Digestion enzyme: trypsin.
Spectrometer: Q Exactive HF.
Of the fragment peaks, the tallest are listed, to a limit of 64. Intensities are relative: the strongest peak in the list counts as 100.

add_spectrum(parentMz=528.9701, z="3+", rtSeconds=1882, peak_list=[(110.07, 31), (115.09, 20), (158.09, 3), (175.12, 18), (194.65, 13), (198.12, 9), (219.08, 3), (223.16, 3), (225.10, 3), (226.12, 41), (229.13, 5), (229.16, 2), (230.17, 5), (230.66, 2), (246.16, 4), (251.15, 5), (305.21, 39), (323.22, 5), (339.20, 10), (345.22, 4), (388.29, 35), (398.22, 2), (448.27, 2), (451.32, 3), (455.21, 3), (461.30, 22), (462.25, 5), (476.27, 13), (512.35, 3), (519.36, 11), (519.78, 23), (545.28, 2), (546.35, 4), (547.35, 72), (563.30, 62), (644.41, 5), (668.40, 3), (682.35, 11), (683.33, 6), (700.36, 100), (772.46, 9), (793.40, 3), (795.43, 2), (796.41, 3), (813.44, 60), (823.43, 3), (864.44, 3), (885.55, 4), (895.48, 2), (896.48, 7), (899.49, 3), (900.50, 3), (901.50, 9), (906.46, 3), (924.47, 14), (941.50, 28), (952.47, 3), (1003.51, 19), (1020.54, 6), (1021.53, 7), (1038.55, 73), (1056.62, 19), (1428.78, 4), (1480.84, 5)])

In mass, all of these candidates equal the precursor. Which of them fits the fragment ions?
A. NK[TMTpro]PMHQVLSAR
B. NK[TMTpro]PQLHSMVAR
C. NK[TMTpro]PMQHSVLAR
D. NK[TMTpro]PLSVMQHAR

Option B, NK[TMTpro]PQLHSMVAR. In terms of matched b and y ions, the counts are 7 for A, 14 for B, 7 for C and 7 for D.

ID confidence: almost certain, 99%
Interpreted peaks: imm. H (110.07), y1-17 (158.09), y1 (175.12), int(PQ-28) (198.12), int(SM) (219.08), int(LH-28) (223.16), int(HS) (225.10), int(PQ) (226.12), y2-17 (229.13), y2 (246.16), int(LH) (251.15), whole tag (305.21), int(PQL) (339.20), y3 (345.22), y7-18^2 (398.22), int(HSMV) (455.21), y8-18^2 (462.25), y4 (476.27), a2 (519.36), y9^2 (519.78), y5-18 (545.28), b2 (547.35), y5 (563.30), b3 (644.41), y6-18 (682.35), y6-17 (683.33), y6 (700.36), b4 (772.46), y7-18 (795.43), y7-17 (796.41), y7 (813.44), b5 (885.55), y8-17 (924.47), y8 (941.50), y9-18 (1020.54), y9-17 (1021.53), y9 (1038.55)